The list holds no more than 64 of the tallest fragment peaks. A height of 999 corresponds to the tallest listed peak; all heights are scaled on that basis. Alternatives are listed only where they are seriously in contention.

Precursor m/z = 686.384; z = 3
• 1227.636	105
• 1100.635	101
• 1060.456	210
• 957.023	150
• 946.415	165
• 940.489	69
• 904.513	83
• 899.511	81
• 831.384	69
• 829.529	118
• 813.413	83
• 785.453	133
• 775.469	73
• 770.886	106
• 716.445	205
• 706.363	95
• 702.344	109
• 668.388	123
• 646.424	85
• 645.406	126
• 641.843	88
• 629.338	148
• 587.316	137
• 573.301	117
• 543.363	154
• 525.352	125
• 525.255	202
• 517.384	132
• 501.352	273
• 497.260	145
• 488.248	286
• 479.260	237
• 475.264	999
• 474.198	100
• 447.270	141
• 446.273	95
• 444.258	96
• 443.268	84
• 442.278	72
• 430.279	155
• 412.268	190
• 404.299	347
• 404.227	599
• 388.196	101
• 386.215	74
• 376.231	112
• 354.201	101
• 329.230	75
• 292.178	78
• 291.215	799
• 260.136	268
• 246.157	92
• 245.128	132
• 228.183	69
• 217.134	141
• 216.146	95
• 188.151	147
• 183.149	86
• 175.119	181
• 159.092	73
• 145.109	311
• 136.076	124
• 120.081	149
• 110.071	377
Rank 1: (itraq4)-DIDVVRDPVEEELLK(itraq4) (prob. 99%)
Theoretical neutral mass: 2056.1296 Da | Share of listed intensity explained: 32% | Bond coverage: 10 of 14 | Organism: Mus musculus | Neutral mass: 2056.130 Da | Order taken from the database: I2-D3, V5-D7, P8-V9
Explained peaks: whole tag = 145.109; b1 = 260.136; y1 = 291.215; y2 = 404.299; b7++ = 479.260; b3 = 488.248; y3 = 517.384; b4 = 587.316; b10++ = 641.843; y4 = 646.424; b11++ = 706.363; b12++ = 770.886; y5 = 775.469; y12++ = 785.453; y14++ = 899.511; y6 = 904.513; b7-NH3 = 940.489; y8 = 1100.635

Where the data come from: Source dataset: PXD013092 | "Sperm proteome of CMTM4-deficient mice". In terms of species, the sample is from Mus musculus. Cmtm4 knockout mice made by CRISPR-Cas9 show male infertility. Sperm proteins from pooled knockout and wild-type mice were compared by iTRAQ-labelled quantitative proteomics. Protein digestion was performed with trypsin. The data come from Q Exactive.